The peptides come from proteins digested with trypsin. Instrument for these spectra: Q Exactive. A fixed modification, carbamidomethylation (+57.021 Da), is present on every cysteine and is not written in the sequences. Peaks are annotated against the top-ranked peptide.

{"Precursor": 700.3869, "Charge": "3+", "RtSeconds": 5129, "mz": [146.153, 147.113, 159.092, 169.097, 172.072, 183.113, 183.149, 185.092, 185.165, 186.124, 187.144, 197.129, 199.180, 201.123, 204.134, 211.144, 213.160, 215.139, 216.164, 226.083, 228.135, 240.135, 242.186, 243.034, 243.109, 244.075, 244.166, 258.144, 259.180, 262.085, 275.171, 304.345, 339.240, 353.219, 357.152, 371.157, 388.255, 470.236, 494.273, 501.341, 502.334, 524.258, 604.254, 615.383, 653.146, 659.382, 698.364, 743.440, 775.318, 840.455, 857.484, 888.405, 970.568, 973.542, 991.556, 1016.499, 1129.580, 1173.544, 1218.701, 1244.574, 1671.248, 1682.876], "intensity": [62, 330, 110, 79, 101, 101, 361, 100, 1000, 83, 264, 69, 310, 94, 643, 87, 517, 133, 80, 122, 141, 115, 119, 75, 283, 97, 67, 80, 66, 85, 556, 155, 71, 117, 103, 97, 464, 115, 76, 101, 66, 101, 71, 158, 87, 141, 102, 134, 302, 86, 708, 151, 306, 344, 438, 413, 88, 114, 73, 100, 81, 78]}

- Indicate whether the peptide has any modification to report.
  No, there is none to report.

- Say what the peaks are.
  147.113 (y1) | 172.072 (internal-GGG) | 186.124 (y2-18) | 204.134 (y2) | 242.186 (b2) | 258.144 (y3-17) | 275.171 (y3) | 339.240 (b3) | 357.152 (internal-NQN) | 388.255 (y4) | 470.236 (internal-INQN) | 501.341 (y5) | 615.383 (y6) | 698.364 (b8) | 743.440 (y7) | 840.455 (y8-17) | 857.484 (y8) | 970.568 (y9) | 1016.499 (b11) | 1129.580 (b12)

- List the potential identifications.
  KLPGGGMGFGNLINQNILAGK 0.99

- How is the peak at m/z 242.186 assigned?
  The peak at m/z 242.186 belongs to b2, i.e. the first 2 residues (KL), charge 1+.

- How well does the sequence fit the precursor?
  A theoretical m/z of 700.3859 puts the error at +1.5 ppm.

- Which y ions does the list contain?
  y1, y2, y3, y4, y5, y6, y7, y8 and y9.